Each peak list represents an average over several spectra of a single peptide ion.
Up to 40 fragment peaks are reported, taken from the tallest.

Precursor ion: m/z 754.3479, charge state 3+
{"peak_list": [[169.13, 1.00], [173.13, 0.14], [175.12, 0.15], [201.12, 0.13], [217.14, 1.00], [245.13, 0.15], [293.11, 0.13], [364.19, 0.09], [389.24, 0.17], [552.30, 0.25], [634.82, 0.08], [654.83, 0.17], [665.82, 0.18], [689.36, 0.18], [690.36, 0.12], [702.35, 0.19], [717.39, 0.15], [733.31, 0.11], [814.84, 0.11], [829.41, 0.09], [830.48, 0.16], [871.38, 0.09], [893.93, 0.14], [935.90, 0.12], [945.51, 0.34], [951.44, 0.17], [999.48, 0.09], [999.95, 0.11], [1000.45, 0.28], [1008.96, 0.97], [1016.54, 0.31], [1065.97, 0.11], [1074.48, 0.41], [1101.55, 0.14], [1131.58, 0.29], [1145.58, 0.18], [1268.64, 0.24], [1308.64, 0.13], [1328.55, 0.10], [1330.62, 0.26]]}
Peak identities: 217.14: a2, 245.13: b2, 389.24: y3, 552.30: y4, 634.82: y11²⁺, 689.36: y5, 690.36: y5 iso1, 829.41: y14²⁺, 893.93: y15²⁺, 951.44: y16²⁺, 999.95: y17-H2O²⁺, 1000.45: y17-NH3²⁺, 1008.96: y17²⁺, 1065.97: y18-NH3²⁺, 1074.48: y18²⁺, 1131.58: y10, 1268.64: y11
Possible peptides: {"IMN[+0.9840]DENFQHGGTNIHYLEK": "confident"}
Protein's organism: Escherichia coli; Residues the ladder does not order: N6-Q8, G10-I14, L17-K19

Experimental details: The analysed material came from Escherichia coli. Fragmentation type: HCD.